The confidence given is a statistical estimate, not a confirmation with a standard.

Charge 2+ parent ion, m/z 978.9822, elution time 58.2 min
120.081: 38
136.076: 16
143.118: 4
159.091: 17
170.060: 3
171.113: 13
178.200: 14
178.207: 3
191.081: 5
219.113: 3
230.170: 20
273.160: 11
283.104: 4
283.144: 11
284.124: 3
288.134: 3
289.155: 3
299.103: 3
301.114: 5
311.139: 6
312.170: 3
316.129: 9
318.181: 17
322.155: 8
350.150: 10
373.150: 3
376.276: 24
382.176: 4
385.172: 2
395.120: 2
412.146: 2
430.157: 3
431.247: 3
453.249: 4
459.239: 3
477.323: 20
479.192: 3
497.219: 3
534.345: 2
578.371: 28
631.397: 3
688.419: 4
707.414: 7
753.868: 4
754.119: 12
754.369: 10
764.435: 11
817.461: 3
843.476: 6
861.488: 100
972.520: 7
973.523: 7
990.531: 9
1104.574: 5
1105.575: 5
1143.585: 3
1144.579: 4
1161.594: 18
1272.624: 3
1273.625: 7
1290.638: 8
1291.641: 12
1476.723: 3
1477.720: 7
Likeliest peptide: VAFYWEGNEPGETTK[TMT6plex]
Probability correct: 99%
Runners-up: none in contention
Mods: a TMT 6/10/11-plex tag on K15
Formula: C87[13C]4H130N19[15N]O28
Monoisotopic mass: 1955.9468 Da
Precursor error: +1.6 ppm
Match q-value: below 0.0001
Order not fixed by the main ion series: V1-A2
Ion assignments:
376.276: y1 +K[TMT6plex]
477.323: y2 +T
578.371: y3 +T
707.414: y4 +E
764.435: y5 +G
861.488: y6 +P
990.531: y7 +E
1104.574: y8 +N
1161.594: y9 +G
1290.638: y10 +E
1476.723: y11 +W
171.113: b2 +VA
318.181: b3 +F
843.476: y6-H2O
972.520: y7-H2O
1143.585: y9-H2O
1144.579: y9-NH3
1272.624: y10-H2O
143.118: a2
219.113: AF internal
283.104: EGN-H2O internal
283.144: FY-CO internal
284.124: EPG internal
288.134: WE-CO internal
301.114: EGN internal
311.139: FY internal
316.129: WE internal
322.155: YW-CO internal
350.150: YW internal
373.150: WEG internal
382.176: AFY internal
385.172: PGET internal
430.157: EGNE internal
479.192: YWE internal
497.219: FYW internal
120.081: F immonium
136.076: Y immonium
159.091: W immonium
230.170: cleaved tag
973.523: y7-H2O isotope
1105.575: y8 isotope

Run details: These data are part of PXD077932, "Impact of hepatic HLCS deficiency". Sample organism: Mus musculus. The sample: run type: fraction series; material: liver; genotype: Hlcs floxed; time: 24 h fasted; tmt mix: eGFP-injected control and iCre-injected Hlcs liver knockout; fraction: 17. The proteins were cleaved with trypsin. The peptide ions were fragmented by HCD; the mass spectrometer was Orbitrap Fusion Lumos.